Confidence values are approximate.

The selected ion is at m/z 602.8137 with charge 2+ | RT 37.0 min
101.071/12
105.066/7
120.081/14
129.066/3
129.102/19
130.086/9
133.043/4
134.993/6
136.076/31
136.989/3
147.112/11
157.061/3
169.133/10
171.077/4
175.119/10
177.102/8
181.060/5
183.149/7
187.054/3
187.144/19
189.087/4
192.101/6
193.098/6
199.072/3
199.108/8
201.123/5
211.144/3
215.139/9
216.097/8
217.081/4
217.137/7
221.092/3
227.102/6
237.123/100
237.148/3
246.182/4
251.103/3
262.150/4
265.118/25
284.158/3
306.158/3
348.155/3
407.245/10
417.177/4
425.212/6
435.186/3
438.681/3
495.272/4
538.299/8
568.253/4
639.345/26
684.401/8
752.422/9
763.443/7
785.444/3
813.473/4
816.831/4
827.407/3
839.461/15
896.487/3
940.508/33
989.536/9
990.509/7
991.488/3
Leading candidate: TYTSLTLYSR
Probability: 99%
PTMs: none | Calculated mass: 1203.6136 Da | Mass error: -0.6 ppm | Bonds covered: 8 of 9 | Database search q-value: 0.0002 | From protein: Uncharacterized protein LOC106573538 (LOC106573538, A0A1S3MLN9) | Residues: 150-159 | Organism: Salmo salar
Assigned peaks:
175.119 → y1
262.150 → y2
425.212 → y3
538.299 → y4
639.345 → y5
752.422 → y6
839.461 → y7
940.508 → y8
265.118 → b2
348.155 → b3-H2O
435.186 → b4-H2O
237.123 → a2
171.077 → internal TS-H2O
187.144 → internal LT-CO
189.087 → internal TS
201.123 → internal SL
215.139 → internal LT
251.103 → internal YS
136.076 → Imm-Y

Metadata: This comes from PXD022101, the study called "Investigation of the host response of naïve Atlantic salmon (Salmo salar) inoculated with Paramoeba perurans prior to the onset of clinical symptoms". Sample from Salmo salar. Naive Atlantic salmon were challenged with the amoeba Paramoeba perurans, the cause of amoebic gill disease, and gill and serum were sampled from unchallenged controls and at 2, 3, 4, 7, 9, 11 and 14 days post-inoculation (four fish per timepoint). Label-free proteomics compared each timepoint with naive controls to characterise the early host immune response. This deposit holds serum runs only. Digested with trypsin. How were the spectra acquired? On Q Exactive, using HCD.